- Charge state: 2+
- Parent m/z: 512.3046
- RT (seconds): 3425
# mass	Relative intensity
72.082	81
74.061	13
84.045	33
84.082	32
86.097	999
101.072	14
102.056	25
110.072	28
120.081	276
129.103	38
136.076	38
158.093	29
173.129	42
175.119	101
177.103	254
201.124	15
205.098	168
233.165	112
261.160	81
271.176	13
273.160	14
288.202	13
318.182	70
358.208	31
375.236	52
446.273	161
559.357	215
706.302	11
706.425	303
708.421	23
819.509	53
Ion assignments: y1 (175.119), y2 (288.202), y3 (375.236), y4 (446.273), y5 (559.357), y6 (706.425), y7 (819.509), b2 (205.098), b3 (318.182), y1-17 (158.093), y2-17 (271.176), y3-17 (358.208), a2 (177.103), int. SL-28 (173.129), int. SL (201.124), int. FI-28 (233.165), int. FI (261.160), immonium L/I (86.097), immonium F (120.081)
Candidate: GFIFLASLR - almost certain
Modifications: none | Formula: C50H78N12O11 | Monoisotopic mass: 1022.5913 Da | Precursor error: +3.3 ppm | Backbone bonds with an ion: 7 of 8 | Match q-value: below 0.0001 | Protein match: Thrombospondin-1 (Thbs1, P35441) | Position in protein: 87-95 | Taxon: Mus musculus

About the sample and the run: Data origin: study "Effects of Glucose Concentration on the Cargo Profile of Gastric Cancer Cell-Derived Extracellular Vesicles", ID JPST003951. Sample species: Mus musculus. Experimental condition: strain: GAN-KP gastric cancer cells; material: extracellular vesicles from conditioned medium. The proteins were cleaved with trypsin. Source instrument: Q Exactive.